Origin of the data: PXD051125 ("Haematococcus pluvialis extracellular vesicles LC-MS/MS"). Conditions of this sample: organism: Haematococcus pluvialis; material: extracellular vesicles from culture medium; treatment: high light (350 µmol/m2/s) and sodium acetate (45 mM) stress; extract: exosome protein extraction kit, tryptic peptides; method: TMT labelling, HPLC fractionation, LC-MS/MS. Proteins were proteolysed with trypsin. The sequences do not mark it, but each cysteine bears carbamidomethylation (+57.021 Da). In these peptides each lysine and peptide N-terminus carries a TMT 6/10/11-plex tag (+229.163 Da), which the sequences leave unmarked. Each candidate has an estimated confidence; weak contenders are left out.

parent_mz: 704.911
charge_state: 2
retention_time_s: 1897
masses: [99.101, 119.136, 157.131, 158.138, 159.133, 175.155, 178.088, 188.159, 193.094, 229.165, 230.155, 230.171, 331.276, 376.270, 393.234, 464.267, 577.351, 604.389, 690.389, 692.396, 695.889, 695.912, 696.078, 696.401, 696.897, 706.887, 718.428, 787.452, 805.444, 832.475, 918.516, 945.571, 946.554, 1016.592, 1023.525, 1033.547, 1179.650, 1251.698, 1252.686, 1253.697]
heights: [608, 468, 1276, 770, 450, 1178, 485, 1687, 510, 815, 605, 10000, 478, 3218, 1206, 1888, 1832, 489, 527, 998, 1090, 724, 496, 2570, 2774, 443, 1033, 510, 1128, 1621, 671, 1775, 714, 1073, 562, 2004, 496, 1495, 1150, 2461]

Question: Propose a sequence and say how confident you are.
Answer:
1. YALNNLDK 0.99

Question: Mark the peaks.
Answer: whole tag at 230.17, y1 at 376.27, b1 at 393.23, b2 at 464.27, b3 at 577.35, y3 at 604.39, p-H2O^2+ at 695.91, p-NH3^2+ at 696.40, p-NH3^2+ isotope at 696.90, y4 at 718.43, b5 at 805.44, y5 at 832.48, b6 at 918.52, y6 at 945.57, y7 at 1016.59, b7 at 1033.55

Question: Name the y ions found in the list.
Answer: y1, y3, y4, y5, y6 and y7.

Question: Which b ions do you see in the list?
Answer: b1, b2, b3, b5, b6 and b7.

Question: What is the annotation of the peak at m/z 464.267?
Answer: m/z 464.267 is b2: the first 2 residues (YA), charge 1+.